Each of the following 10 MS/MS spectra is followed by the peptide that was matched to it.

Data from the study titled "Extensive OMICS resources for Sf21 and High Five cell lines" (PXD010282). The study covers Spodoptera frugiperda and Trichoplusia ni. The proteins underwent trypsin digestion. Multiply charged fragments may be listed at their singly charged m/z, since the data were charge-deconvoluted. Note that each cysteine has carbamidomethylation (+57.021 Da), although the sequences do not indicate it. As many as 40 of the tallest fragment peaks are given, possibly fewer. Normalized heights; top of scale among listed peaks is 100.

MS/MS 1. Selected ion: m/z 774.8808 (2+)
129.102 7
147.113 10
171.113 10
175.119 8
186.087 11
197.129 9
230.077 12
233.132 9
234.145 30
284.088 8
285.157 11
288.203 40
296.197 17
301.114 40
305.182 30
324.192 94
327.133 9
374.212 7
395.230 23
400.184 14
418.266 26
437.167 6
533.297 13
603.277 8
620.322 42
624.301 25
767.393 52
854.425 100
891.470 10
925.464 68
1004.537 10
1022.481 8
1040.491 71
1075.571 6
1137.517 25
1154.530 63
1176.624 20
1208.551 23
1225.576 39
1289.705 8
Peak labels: y1 +K 147.113, y2 +S 234.145, y3 +A 305.182, y4 +L 418.266, y5 +D 533.297, y6 +S 620.322, y7 +F 767.393, y8 +S 854.425, y9 +A 925.464, y10 +D 1040.491, y11 +N 1154.530, y12 +A 1225.576, b3 +[-17.0265]-QIV 324.192, b4 +A 395.230, b6 +ND 624.301, y1-H2O 129.102, y10-H2O 1022.481, y11-NH3 1137.517, y12-NH3 1208.551, a2 197.129, a3 296.197, VA internal 171.113, AN internal 186.087, ND internal 230.077, VAN internal 285.157, AND internal 301.114, VAND internal 400.184, SFSD internal 437.167
Best match: [-17.0265]-QIVANDASFSDLASK (0.99)

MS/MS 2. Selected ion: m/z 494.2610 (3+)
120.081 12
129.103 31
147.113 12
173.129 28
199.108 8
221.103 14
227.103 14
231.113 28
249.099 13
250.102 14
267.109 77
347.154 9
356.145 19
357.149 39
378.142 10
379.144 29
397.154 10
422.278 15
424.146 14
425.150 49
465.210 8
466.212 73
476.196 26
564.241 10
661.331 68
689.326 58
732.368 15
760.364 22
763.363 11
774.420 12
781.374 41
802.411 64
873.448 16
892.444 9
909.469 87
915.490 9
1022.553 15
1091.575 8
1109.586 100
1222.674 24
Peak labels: y1 +K 147.113, y3 +FK 422.278, y6 +DED 781.374, y7 +K 909.469, y8 +I 1022.553, y9 +S 1109.586, y10 +I 1222.674, y1-H2O 129.103, y6-H2O 763.363, y7-NH3 892.444, y9-H2O 1091.575, a2 231.113, imm. F 120.081
Best match: [-17.0265]-QFISIKDEDFKK (0.99)

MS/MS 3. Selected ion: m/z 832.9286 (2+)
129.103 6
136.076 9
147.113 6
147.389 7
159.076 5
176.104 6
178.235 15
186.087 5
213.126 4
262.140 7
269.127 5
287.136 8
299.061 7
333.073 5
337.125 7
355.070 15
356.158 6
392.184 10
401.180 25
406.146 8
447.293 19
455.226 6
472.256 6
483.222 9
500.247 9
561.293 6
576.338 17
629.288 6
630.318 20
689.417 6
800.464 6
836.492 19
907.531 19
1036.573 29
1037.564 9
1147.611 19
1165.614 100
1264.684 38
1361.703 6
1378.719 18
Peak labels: y1 +K 147.113, y4 +TAK 447.293, y5 +E 576.338, y6 +L 689.417, y7 +F 836.492, y8 +A 907.531, y9 +E 1036.573, y10 +E 1165.614, y11 +V 1264.684, y12 +N 1378.719, b2 +TG 159.076, b3 +Q 287.136, b4 +N 401.180, b5 +V 500.247, b6 +E 629.288, y1-H2O 129.103, y10-H2O 1147.611, y12-NH3 1361.703, b3-H2O 269.127, b5-NH3 483.222, a5 472.256, GQ internal 186.087
Best match: TGQNVEEAFLETAKK (0.99)

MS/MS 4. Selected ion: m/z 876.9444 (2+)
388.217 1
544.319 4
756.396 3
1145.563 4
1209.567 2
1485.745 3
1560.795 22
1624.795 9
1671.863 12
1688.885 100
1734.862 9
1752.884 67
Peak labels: y4 388.217, y5 +R 544.319, y7 +PD 756.396, y14 1624.795, b11 1209.567, b11-CH4SO 1145.563, prec 1752.884
Best match: AGM[+15.9949]THVVREPDRPGSK (0.90)

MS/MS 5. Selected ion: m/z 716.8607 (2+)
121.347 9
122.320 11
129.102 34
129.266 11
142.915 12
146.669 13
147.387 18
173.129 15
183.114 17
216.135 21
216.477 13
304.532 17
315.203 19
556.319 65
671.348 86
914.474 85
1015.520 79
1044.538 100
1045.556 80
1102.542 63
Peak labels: y9 1102.542, b2 +SK 216.135, b5 +DKP 556.319, b6 +D 671.348
Best match: SKDKPDTNERSR (0.90)

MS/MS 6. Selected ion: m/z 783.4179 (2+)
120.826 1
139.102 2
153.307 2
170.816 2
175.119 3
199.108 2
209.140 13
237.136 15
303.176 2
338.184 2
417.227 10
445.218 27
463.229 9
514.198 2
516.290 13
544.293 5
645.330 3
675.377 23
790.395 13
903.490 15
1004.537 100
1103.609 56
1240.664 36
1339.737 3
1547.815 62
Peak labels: y1 +R 175.119, y3 +GA 303.176, y7 675.377, y9 +LD 903.490, y10 +T 1004.537, y11 +V 1103.609, y12 +H 1240.664, y13 +V 1339.737, b4 463.229, b4-H2O 445.218, b5-H2O 544.293, b6-H2O 645.330, a2 199.108, VH-CO internal 209.140, VH internal 237.136, HVT internal 338.184
Best match: EPVHVTLDTSLAGAR (0.99)

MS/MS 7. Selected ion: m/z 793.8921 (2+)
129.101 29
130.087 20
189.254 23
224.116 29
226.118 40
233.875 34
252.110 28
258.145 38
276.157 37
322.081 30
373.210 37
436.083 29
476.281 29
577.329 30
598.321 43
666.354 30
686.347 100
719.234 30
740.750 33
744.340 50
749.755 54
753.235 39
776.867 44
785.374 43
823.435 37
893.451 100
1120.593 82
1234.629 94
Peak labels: y2 +EK 276.157, y5 +TSL 577.329, y8 +STQ 893.451, y10 +NI 1120.593, y11 +N 1234.629, y12^2+ +H 686.347, y1-NH3 130.087, y2-H2O 258.145, prec-NH3^2+ 785.374, NH-CO internal 224.116, NH internal 252.110
Best match: TNHNNISTQTSLEK (0.90)

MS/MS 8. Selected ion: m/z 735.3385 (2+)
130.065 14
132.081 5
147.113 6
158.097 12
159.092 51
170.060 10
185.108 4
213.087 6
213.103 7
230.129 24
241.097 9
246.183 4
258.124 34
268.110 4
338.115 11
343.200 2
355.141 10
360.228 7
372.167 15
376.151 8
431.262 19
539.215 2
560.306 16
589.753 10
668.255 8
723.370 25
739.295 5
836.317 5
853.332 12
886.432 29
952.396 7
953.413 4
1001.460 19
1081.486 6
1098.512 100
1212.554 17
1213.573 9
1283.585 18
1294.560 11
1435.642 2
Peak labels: y1 +K 147.113, y2 +V 246.183, y3 +N 360.228, y4 +A 431.262, y5 +E 560.306, y6 +Y 723.370, y7 +Y 886.432, y8 +D 1001.460, y9 +P 1098.512, y10 +N 1212.554, y11 +A 1283.585, b2 +WA 258.124, b3 +N 372.167, y3-NH3 343.200, y9-NH3 1081.486, b3-NH3 355.141, a2 230.129, PD internal 213.087, PDY internal 376.151, PDYY internal 539.215, PDYYE internal 668.255, PDYYEA internal 739.295, imm. W 159.092
Best match: WANPDYYEANVK (0.99)

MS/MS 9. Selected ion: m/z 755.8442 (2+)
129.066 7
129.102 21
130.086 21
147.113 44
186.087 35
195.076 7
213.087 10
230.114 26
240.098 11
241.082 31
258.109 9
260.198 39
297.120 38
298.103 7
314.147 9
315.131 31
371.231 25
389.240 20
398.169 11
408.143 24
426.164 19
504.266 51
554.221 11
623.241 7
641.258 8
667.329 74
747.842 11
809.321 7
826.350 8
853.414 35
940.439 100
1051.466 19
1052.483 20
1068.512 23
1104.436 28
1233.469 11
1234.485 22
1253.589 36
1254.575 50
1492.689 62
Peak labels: y1 +K 147.113, y2 +L 260.198, y3 +E 389.240, y4 +D 504.266, y5 +Y 667.329, y6 +W 853.414, y7 +S 940.439, y8 +Q 1068.512, y10 +GQ 1253.589, b2 +QE 258.109, b3 +G 315.131, y1-H2O 129.102, y1-NH3 130.086, y3-H2O 371.231, y8-NH3 1051.466, b2-H2O 240.098, b2-NH3 241.082, b3-H2O 297.120, b3-NH3 298.103, b4-NH3 426.164, b5-NH3 554.221, b6-NH3 641.258, b7-H2O 826.350, b9-H2O 1104.436, b10-H2O 1233.469, b10-NH3 1234.485, a2 230.114, GQ internal 186.087, GQQ internal 314.147, YDE internal 408.143
Best match: QEGQQSWYDELK (0.99)

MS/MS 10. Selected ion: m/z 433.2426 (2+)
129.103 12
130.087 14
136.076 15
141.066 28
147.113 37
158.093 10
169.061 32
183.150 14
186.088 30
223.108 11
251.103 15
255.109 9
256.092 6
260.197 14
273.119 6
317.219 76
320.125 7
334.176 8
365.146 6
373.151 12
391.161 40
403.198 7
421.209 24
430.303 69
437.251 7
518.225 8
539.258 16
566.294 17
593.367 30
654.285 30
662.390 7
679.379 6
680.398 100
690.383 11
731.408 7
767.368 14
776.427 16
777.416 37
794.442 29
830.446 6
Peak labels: y1 +K 147.113, y2 +I 260.197, y3 +G 317.219, y4 +I 430.303, y5 +Y 593.367, y6 +S 680.398, y7 +N 794.442, b2 +AN 186.088, b3 +S 273.119, y1-H2O 129.103, y1-NH3 130.087, y6-H2O 662.390, y7-H2O 776.427, y7-NH3 777.416, b2-NH3 169.061, b3-H2O 255.109, b3-NH3 256.092, a2 158.093, SY-CO internal 223.108, SY internal 251.103, YIG internal 334.176, NSY internal 365.146, SYIG internal 421.209, imm. Y 136.076
Best match: ANSYIGIK (0.99)